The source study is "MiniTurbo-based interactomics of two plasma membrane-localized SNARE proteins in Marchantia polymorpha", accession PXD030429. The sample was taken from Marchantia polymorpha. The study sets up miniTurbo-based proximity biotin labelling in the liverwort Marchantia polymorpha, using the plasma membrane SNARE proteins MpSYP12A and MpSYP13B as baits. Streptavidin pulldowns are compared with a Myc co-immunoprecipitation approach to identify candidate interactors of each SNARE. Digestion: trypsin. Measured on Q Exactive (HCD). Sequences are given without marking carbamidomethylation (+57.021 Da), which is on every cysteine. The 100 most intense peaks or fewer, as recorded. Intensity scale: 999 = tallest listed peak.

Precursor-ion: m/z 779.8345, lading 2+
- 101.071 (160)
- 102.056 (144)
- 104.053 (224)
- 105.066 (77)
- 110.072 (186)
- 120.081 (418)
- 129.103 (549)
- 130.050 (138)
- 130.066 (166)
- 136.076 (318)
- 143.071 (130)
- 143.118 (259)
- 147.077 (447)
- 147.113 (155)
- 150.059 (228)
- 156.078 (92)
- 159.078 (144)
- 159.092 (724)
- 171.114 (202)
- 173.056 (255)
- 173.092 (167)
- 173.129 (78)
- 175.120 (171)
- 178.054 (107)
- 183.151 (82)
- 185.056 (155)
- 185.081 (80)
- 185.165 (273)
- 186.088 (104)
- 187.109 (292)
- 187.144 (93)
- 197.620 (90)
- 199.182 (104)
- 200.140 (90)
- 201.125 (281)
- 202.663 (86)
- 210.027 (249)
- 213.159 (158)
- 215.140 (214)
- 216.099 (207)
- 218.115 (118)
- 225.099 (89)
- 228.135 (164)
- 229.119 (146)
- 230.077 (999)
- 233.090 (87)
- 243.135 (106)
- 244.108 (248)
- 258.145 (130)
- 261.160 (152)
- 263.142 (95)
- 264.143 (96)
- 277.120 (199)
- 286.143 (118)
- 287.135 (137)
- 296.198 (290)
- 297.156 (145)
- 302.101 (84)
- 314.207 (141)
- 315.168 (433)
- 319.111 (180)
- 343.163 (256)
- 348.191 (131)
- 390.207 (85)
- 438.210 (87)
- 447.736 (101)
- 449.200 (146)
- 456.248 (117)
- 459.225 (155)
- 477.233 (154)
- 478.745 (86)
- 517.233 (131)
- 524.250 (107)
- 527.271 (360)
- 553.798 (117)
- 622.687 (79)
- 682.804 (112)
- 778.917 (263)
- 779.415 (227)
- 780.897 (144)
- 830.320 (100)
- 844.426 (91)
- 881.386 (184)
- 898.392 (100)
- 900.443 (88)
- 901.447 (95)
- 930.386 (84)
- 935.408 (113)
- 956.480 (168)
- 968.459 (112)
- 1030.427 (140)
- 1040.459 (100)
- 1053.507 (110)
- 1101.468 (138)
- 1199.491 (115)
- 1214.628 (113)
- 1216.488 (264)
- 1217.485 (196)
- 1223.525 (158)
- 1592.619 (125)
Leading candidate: DGGIDATVDHANGWM
ID confidence: near certain, 99%
Error: +1.7 ppm | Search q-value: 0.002 | Source protein: PCI domain-containing protein (AXG93_4170s1120, A0A176VMY3) | Organism: Marchantia polymorpha
Fragment annotation: 150.059 (y1); 830.320 (y7); 1030.427 (y9); 1101.468 (y10); 1216.488 (y11); 173.056 (b2); 230.077 (b3); 343.163 (b4); 1223.525 (b13); 1199.491 (y11-NH3); 315.168 (a4); 228.135 (internal GGI); 104.053 (imm(M)); 110.072 (imm(H)); 159.092 (imm(W)); 1217.485 (y11+i)